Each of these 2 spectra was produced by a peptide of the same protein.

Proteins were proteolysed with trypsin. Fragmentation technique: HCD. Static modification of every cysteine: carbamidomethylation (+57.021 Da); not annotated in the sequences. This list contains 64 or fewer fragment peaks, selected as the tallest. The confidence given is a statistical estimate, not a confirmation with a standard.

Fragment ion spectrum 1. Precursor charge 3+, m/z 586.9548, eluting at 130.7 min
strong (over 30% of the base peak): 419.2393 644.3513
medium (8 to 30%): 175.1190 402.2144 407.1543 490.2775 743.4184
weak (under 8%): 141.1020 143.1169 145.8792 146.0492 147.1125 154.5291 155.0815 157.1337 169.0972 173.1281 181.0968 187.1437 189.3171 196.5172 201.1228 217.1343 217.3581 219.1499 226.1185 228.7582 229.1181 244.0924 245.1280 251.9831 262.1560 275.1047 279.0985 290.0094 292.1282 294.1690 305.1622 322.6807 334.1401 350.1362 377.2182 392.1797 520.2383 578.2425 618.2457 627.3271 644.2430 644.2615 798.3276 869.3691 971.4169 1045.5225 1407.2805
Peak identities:
mz,ion
175.12,y1 +R
419.24,y3 +PF
490.28,y4 +A
294.17,y5++ +P
644.35,y6 +G
322.68,y6++
743.42,y7 +V
292.13,b2 +YQ
407.15,b3 +D
520.24,b4 +L
798.33,b6 +YD
869.37,b7 +A
305.16,y2-NH3
402.21,y3-NH3
627.33,y6-NH3
275.10,b2-NH3
141.10,PA-CO internal
155.08,GP internal
169.10,PA internal
201.12,DL-CO internal
217.13,PF-CO internal
226.12,GPA internal
229.12,DL internal
244.09,QD internal
245.13,PF internal
279.10,YD internal
334.14,DAF internal
350.14,YDA internal
392.18,DLY internal
Candidates:
1. YQDLYDAFVGPAPFR [99%]

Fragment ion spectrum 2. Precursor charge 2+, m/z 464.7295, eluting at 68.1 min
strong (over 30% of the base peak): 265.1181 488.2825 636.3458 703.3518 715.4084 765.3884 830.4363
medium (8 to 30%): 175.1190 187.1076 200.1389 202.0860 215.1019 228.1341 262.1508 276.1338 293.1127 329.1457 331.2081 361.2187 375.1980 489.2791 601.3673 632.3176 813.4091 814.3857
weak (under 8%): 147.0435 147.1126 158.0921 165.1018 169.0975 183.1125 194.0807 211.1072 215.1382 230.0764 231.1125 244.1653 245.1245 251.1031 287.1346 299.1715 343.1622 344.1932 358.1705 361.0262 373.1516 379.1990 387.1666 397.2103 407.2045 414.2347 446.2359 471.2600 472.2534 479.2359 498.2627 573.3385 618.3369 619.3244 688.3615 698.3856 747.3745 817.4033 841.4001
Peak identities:
mz,ion
175.12,y1 +R
262.15,y2 +S
361.22,y3 +V
489.28,y4 +Q
636.35,y5 +F
765.39,y6 +E
293.11,b2 +YE
158.09,y1-NH3
245.12,y2-NH3
344.19,y3-NH3
472.25,y4-NH3
618.34,y5-H2O
619.32,y5-NH3
747.37,y6-H2O
265.12,a2
169.10,VS-H2O internal
187.11,VS internal
200.14,QV-CO internal
228.13,QV internal
276.13,FQ internal
Candidates:
1. YEFQVSR [99%]

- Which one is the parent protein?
  FecR protein domain-containing protein (Bd3031, Q6MIW4, Bdellovibrio bacteriovorus).

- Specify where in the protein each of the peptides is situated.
  YEFQVSR (348-354), YQDLYDAFVGPAPFR (358-372).

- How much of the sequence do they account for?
  That is 22 of 1000 residues, so 2%.